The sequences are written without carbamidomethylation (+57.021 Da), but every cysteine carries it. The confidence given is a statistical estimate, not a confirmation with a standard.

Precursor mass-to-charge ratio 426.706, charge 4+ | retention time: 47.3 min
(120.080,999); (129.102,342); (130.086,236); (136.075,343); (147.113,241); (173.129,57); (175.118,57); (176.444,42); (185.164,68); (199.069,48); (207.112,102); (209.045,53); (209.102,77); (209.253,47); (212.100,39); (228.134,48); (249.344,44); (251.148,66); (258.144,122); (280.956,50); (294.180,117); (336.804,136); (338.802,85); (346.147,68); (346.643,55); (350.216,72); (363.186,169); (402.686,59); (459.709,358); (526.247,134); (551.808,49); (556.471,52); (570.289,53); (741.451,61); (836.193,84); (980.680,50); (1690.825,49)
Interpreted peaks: 120.080 imm. F; 129.102 y1-H2O; 130.086 y1-NH3; 136.075 imm. Y; 147.113 y1; 228.134 int IN; 251.148 int HI; 258.144 y2-H2O; 346.147 b5^2; 363.186 y3; 402.686 b6^2; 459.709 b7^2; 526.247 y4
Suggested sequence: M[Oxidation]KDYHINIFYSEK (0.99)
PTMs: oxidation on M1
Chemical formula: C78H114N18O23S
Monoisotopic mass: 1702.8025 Da
Intensity explained: 67%
Bonds covered: 6 of 12
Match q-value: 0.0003
Protein: HicB-like antitoxin of toxin-antitoxin system domain-containing protein (NITMOv2_3925, A0A0K2GH75)
Organism: Nitrospira moscoviensis
Neutral mass: 1702.795 Da
Stretches of unproven order: M1-H5, I8-F9, S11-E12

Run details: Species sampled: Nitrospira moscoviensis. Sample details: run type: fraction series; strain: M-1; genome: NZ_CP011801.1; material: cells; medium: NOB mineral salts medium with nitrite; setting: membrane bioreactor, steady state; extract: soluble protein fraction, high pH reversed-phase fractionated; fraction: high pH fraction 5. Digestion was done with trypsin. Instrument used: Q Exactive.